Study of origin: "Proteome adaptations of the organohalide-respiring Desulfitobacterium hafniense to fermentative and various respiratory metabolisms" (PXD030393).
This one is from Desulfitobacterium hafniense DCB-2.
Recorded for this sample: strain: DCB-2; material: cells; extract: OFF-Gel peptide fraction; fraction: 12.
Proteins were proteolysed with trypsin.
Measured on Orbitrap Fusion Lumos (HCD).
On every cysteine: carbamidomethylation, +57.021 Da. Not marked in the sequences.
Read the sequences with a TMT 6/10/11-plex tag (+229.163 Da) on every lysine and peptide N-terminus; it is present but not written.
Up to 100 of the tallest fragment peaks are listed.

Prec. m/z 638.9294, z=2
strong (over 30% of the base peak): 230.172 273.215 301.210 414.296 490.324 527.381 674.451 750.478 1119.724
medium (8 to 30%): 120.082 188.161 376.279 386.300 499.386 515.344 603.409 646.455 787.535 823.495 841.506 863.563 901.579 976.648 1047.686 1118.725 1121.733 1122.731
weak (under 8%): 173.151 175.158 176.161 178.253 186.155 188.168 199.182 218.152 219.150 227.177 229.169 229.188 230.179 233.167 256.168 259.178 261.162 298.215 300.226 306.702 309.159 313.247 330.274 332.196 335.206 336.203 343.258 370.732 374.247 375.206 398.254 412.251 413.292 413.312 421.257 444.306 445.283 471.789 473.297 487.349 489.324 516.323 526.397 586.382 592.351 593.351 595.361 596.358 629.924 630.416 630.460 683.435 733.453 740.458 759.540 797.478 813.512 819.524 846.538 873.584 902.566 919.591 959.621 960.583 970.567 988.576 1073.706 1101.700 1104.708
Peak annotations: 376.28: y1+; 490.32: y2+; 603.41: y3+; 750.48: y4+; 863.56: y5+; 976.65: y6+; 301.21: b1+; 414.30: b2+; 527.38: b3+; 674.45: b4+; 787.54: b5+; 901.58: b6+; 473.30: y2-NH3+; 586.38: y3-NH3+; 733.45: y4-NH3+; 846.54: y5-NH3+; 959.62: y6-NH3+; 273.22: a1+; 386.30: a2+; 499.39: a3+; 646.46: a4+; 759.54: a5+; 873.58: a6+; 629.92: prec-H2O++; 630.42: prec-NH3++; 199.18: internal-LI-CO; 227.18: internal-LI; 233.17: internal-IF-CO; 261.16: internal-IF; 374.25: internal-LIF; 375.21: internal-FIN; 120.08: immonium F; 230.17: whole tag
Peptide candidates: {"ALIFINK": "confident, 99%"}
PTMs: only the fixed ones; Formula: C56[13C]8H107N11[15N]2O13; Share of listed intensity explained: 73%; Cleavages seen: 6 of 6; Source protein: DEAD/DEAH box helicase domain protein (Dhaf_2927, B8FYM7); Precursor neutral mass: 1275.844 Da